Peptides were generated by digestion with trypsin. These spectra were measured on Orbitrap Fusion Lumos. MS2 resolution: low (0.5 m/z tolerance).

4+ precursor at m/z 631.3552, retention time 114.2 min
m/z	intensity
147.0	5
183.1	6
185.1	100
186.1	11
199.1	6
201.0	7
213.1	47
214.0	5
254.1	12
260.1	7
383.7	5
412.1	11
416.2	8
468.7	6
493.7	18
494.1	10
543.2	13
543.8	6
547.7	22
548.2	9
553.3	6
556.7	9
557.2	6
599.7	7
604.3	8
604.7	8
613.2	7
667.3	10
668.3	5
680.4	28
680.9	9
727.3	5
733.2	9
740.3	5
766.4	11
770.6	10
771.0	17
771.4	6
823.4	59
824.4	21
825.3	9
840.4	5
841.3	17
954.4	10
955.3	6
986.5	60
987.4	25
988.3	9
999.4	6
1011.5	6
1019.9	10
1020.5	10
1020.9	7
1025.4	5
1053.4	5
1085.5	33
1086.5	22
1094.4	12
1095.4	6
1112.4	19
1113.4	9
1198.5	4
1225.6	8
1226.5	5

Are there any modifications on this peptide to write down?
None.

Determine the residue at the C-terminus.
K, lysine.

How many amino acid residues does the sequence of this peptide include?
It has 25 residues.

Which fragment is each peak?
mz,ion
147.0,y1
260.1,y2
416.2,y4
553.3,y5
667.3,y6
766.4,y7
383.7,y7^2
986.5,y9
493.7,y9^2
1085.5,y10
543.2,y10^2
1198.5,y11
599.7,y11^2
1019.9,y20^2
680.4,y20^3
733.2,y22^3
771.0,y23^3
213.1,b2
185.1,a2
412.1,b9^2 or y8^2
823.4,y8 or b9
841.3,b17-18^2 or y16-18^2
668.3,y6 M+1
987.4,y9 M+1
1086.5,y10 M+1

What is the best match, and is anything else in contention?
VIISAPGGKDVDATIVYGVNHGVLK (prob. 99%)